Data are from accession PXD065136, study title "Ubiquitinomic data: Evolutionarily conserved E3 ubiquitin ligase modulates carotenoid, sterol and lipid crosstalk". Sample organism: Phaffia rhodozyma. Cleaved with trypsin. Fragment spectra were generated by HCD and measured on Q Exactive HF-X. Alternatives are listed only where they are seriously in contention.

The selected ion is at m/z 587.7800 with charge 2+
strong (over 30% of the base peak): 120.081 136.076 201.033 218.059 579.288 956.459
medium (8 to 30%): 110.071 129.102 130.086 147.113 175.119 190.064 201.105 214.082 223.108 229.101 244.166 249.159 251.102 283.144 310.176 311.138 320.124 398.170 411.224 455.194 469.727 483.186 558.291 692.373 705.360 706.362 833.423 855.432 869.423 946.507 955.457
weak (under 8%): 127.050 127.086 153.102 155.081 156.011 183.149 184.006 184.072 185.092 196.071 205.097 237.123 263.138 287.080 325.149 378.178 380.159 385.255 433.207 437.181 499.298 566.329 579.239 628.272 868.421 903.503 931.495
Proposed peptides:
1. GDFYIPSYGR - 90%
PTMs: none | Chemical formula: C55H75N13O16 | Calculated mass: 1173.5455 Da | Precursor error: -0.0 ppm | Bond coverage: 4 of 9 | Residues the ladder does not order: G1-F3, P6-G9
Ions assigned: {"579.288": "y5+", "120.081": "imm F", "136.076": "imm Y", "320.124": "b3+", "692.373": "y6+", "855.432": "y7+", "455.194": "a4+", "175.119": "y1+", "483.186": "b4+", "378.178": "y3-NH3+"}
Looks chimeric with: GC(cam)SYFFTYK, 2+, precursor 586.76. Ions: y1+ 147.113, b2+ 218.059, y2+ 310.176, y3+ 411.224, y4+ 558.291, y5+ 705.360, y6+ 868.421, y7+ 955.457